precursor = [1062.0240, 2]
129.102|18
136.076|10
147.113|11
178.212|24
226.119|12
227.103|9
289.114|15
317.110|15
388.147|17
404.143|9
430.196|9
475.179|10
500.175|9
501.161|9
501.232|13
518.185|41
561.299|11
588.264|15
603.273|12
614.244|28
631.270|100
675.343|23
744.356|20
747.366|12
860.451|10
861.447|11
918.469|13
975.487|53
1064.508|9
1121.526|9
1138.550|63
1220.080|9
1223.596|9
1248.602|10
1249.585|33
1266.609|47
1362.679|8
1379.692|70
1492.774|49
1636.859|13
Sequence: [+42.0106]-SASDN[+0.9840]IIIQYGGSVNSNNVK - 0.90
PTMs: acetylation on the N-terminus and deamidation on N5
Molecular formula: C89H143N25O35
Theoretical neutral mass: 2122.0178 Da
Mass error: +7.3 ppm
Cleavages seen: 10 of 19
Order not shown by the fragments: S1-I6, S13-V14, S16-V19
Labelled peaks:
mz,ion
1379.69,y13
1138.55,y11
975.49,y10
1492.77,y14
1266.61,y12
1249.59,y12-NH3
675.34,y6
129.10,y1-H2O
918.47,y9
147.11,y1
561.30,y5
861.45,y8
136.08,immonium Y
1248.60,y12-H2O
1121.53,y11-NH3
1362.68,y13-NH3

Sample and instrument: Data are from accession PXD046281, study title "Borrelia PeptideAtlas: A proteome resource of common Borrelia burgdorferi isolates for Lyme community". Sample origin: Borreliella burgdorferi. Sample conditions: run type: fraction series; strain: B31-5A4; extract: total proteome, high pH reversed-phase fractionation; fraction: fraction 2.